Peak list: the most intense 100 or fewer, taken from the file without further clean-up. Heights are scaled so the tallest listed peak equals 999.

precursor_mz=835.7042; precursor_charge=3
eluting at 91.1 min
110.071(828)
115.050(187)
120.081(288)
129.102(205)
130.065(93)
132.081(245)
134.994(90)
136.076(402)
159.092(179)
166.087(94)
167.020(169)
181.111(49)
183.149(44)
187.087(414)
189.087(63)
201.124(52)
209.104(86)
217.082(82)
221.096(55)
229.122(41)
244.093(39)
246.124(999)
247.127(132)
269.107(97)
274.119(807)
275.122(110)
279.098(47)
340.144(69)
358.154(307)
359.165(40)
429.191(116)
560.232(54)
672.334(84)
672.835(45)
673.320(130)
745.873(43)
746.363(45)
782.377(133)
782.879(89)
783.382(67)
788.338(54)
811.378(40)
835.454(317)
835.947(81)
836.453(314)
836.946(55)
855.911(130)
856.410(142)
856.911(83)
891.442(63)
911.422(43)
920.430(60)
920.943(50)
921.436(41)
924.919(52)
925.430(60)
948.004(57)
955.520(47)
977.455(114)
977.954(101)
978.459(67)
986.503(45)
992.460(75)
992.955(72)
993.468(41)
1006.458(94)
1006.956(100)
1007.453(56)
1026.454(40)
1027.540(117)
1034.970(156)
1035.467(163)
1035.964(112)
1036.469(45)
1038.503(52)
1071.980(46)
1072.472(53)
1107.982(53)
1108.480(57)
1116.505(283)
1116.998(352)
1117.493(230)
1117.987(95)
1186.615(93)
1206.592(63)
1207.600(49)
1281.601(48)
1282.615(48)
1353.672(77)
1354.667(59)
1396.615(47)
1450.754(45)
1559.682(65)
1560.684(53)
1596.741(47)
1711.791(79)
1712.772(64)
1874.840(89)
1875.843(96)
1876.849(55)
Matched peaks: {"110.071": "immonium H", "120.081": "immonium F", "136.076": "immonium Y", "159.092": "immonium W", "181.111": "internal AH-CO", "209.104": "internal AH", "221.096": "y2", "244.093": "internal NE", "246.124": "a2", "247.127": "a2 iso1", "269.107": "internal HM", "274.119": "b2", "275.122": "b2 iso1", "279.098": "internal YD", "340.144": "y3-H2O", "358.154": "y3", "429.191": "y4", "560.232": "y5", "672.334": "y12++", "672.835": "y12++ iso1", "673.320": "y6", "782.377": "y14++", "782.879": "y14++ iso1", "783.382": "y14++ iso2", "788.338": "y7", "855.911": "y15++", "856.410": "y15++ iso1", "856.911": "y15++ iso2", "911.422": "y16-H2O++", "920.430": "y16++", "977.455": "y17++", "977.954": "y17++ iso1", "978.459": "y17++ iso2", "1026.454": "y18-NH3++", "1034.970": "y18++", "1035.467": "y18++ iso1", "1035.964": "y18++ iso2", "1036.469": "y18++ iso3", "1107.982": "y19-NH3++", "1108.480": "y19-NH3++ iso1", "1116.505": "y19++", "1116.998": "y19++ iso1", "1117.493": "y19++ iso2", "1117.987": "y19++ iso3"}
Ranked matches:
#1 SWYDNEFGYSNRVVDLMAHMA | 99%
Elemental formula: C111H157N29O34S2; Share of listed intensity explained: 61%; Bond coverage: 13 of 20; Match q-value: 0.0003; Observed mass: 2504.091 Da; Stretches of unproven order: S1-W2, G8-Y9, S10-V14, M20-A21

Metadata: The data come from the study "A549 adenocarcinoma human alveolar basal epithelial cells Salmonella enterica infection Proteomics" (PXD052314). The study's record names Escherichia coli and Homo sapiens. Conditions of this sample: strain: A549; material: cells. No protease step here; the peptides were measured undigested. Instrument: Orbitrap Exploris 480; fragmentation: HCD.